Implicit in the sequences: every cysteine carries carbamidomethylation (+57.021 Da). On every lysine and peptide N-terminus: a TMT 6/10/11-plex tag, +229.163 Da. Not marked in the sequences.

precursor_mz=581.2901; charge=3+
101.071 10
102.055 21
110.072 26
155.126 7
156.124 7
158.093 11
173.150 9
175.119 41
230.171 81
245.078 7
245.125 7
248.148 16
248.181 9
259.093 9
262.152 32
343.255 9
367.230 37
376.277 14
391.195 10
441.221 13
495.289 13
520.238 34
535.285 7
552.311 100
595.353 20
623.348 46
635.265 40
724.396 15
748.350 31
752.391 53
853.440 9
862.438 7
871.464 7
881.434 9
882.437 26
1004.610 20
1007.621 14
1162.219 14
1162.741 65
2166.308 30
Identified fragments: {"y1 +R": 175.12, "y2 +S": 262.15, "y3 +E": 391.20, "y4 +E": 520.24, "y5 +D": 635.27, "y6 +L": 748.35, "b1 +H": 367.23, "b2 +Q": 495.29, "b2(2+)": 248.15, "b3 +G": 552.31, "b4 +A": 623.35, "b5 +E": 752.39, "b6 +E": 881.43, "b6(2+)": 441.22, "y1-NH3": 158.09, "y2-NH3": 245.13, "b3-NH3": 535.29, "a4": 595.35, "a5": 724.40, "a6": 853.44, "internal DE": 245.08, "internal EE": 259.09, "Imm-Q": 101.07, "Imm-E": 102.06, "Imm-H": 110.07, "whole tag": 230.17}
Sequences that fit:
1) HQGAEELLDEESR, 0.99
Precursor mass error: +0.2 ppm
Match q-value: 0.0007
Species: Homo sapiens
Measured neutral mass: 1740.848 Da
Stretches of unproven order: none

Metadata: The specimen is from Homo sapiens. Conditions of this sample: strain: iPSC line with NKX2-1 GFP and SFTPC tdTomato reporters; material: iPSC-derived alveolar epithelial type 2 cells; genotype: doxycycline-inducible KRAS G12D in AAVS1; extract: whole proteome; tmt mix: doxycycline vs vehicle. Enzyme: trypsin. These spectra were measured on Q Exactive HF-X. The software merged each recognised isotope cluster into one peak at charge 1.